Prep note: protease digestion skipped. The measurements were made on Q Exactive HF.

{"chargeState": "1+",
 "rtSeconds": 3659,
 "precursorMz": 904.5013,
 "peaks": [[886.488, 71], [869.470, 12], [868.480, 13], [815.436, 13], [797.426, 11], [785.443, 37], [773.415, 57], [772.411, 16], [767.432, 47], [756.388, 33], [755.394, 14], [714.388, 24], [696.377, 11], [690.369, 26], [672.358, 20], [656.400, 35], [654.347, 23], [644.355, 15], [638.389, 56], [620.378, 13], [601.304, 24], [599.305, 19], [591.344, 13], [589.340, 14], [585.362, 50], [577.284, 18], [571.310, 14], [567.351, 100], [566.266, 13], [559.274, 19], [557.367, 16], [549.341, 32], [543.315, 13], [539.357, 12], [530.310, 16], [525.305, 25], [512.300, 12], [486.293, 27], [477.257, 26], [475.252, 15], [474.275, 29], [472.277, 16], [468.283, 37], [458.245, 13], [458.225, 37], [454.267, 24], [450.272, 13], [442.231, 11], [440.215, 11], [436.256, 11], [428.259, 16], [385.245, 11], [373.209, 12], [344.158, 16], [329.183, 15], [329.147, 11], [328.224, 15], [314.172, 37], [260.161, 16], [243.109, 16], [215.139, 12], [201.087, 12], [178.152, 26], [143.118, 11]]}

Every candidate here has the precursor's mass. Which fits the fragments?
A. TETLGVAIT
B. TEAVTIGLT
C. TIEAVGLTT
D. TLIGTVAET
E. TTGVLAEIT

Answer: D (TLIGTVAET).

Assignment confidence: very strong, 99%
Assigned peaks:
577.284,y6
690.369,y7
215.139,b2
328.224,b3
385.245,b4
486.293,b5
585.362,b6
656.400,b7
785.443,b8
559.274,y6-H2O
672.358,y7-H2O
468.283,b5-H2O
567.351,b6-H2O
638.389,b7-H2O
767.432,b8-H2O
557.367,a6
886.488,prec-H2O
329.183,internal GTVA